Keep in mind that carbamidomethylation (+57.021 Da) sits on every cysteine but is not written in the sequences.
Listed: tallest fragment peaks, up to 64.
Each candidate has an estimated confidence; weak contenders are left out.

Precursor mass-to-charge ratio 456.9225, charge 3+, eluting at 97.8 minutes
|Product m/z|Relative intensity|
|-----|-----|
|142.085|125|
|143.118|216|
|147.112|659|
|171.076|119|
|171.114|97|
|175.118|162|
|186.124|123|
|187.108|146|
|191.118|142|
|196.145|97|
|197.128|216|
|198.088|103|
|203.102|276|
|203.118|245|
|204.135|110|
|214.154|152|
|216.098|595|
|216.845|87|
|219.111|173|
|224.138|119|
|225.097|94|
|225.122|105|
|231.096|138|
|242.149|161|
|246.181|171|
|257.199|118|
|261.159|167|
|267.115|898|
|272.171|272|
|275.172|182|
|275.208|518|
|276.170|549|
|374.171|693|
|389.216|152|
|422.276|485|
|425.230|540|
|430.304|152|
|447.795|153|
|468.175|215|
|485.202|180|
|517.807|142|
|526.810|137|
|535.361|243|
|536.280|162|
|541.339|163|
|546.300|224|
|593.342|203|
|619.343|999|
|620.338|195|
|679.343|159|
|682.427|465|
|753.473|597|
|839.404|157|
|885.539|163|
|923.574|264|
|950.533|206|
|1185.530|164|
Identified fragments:
147.11 y1
753.47 y6
216.10 b2
275.21 y2
422.28 y3
682.43 y5
923.57 y8
535.36 y4
485.20 b5-18
242.15 int(GIA)
389.22 int(GIAF)
517.81 y9-18(2+)
526.81 y9(2+)
257.20 y2-18
198.09 b2-18
Top hit: TNTEGIAFLFKK - 99%
Formula: C64H101N15O18
Theoretical neutral mass: 1367.7449 Da
Precursor mass error: +0.6 ppm
Explained intensity: 33%
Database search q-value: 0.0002
From protein: Dihydrolipoyl dehydrogenase (B9G79_05640, A0A1Z3N6K9)
Protein's organism: Bdellovibrio bacteriovorus
Neutral mass: 1367.746 Da
Order not fixed by the main ion series: T1-N2, G5-I6

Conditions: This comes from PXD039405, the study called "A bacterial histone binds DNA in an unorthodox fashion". The enzyme used for digestion was trypsin. The peptide ions were fragmented by HCD.